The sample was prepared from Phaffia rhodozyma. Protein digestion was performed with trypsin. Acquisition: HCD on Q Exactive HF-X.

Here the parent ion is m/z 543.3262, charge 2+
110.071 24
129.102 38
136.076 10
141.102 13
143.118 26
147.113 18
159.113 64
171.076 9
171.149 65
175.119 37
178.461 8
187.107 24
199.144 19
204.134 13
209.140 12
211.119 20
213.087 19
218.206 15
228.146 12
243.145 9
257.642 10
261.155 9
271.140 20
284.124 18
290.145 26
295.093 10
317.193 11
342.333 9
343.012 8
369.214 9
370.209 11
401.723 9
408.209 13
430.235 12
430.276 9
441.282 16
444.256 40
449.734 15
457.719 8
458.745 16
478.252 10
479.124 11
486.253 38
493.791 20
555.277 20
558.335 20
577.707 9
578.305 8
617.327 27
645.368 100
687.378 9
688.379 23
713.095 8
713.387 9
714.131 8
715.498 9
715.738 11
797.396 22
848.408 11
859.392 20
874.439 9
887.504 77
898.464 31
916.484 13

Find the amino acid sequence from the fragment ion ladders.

Converting the precursor at m/z 543.3262 (2+) to neutral mass gives 1084.638 Da.

Beginning at water plus a proton (19.018), read the y ions from the C-terminus:
y1 175.119: +156.101 = R
y3 317.193: +142.074 = a gap consistent with A + A
y4 430.276: +113.083 = L/I
y5 558.335: +128.059 = Q
y6 645.368: +87.033 = S
y? 887.504: +242.136 = perhaps E + L/I, or K + N (order unknown)
What is left from the last y ion to MH+: 198.14 = a gap consistent with V + V

b series, read from the N-terminus, beginning at a proton (1.007):
b2 199.144: +198.137 = a gap consistent with V + V
b? 441.282: +242.138 = perhaps E + L/I, or K + N (order unknown)

These steps get as far as {198.137}{242.138}SQL{142.074}R, leaving the gaps open. Mass does not tell L from I, so L stands for either.

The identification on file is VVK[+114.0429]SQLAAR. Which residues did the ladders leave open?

VV weighs 198.137, for the gap of 198.137.
K[+114.0429] weighs 242.138, for the gap of 242.138.
AA weighs 142.074, for the gap of 142.074.
Whole peptide: calculated 1084.635 Da, measured 1084.638.

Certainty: very high, 99%
Peak assignments:
y1 +R 175.12
y3 +AA 317.19
y4 +L 430.28
y5 +Q 558.34
y6 +S 645.37
y7 +K[+114.0429] 887.50
y7++ 444.26
y8++ +V 493.79
b2 +VV 199.14
b3 +K[+114.0429] 441.28
y2-H2O 228.15
a2 171.15